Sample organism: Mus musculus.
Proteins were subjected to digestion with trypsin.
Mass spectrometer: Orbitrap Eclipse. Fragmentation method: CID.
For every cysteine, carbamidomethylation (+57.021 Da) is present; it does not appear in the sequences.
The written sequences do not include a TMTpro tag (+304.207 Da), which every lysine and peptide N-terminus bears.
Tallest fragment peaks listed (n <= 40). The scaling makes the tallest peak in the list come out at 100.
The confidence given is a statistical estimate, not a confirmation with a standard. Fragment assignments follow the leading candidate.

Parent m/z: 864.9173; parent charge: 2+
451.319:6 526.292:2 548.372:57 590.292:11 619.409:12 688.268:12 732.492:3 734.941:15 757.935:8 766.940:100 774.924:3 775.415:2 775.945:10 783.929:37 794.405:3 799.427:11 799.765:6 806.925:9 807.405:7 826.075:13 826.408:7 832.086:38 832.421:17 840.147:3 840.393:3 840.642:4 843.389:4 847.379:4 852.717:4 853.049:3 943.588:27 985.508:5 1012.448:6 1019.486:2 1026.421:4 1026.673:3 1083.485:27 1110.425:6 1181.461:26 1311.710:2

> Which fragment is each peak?
451.319	y1
548.372	y2
619.409	y3
688.268	b3-H3PO4
732.492	y4
943.588	y6
1012.448	b6-H3PO4
1083.485	b7-H3PO4
1110.425	b6
1181.461	b7

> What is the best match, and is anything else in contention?
S[Phospho]M[Oxidation]S[Phospho]PNLAPK (prob. 0.99)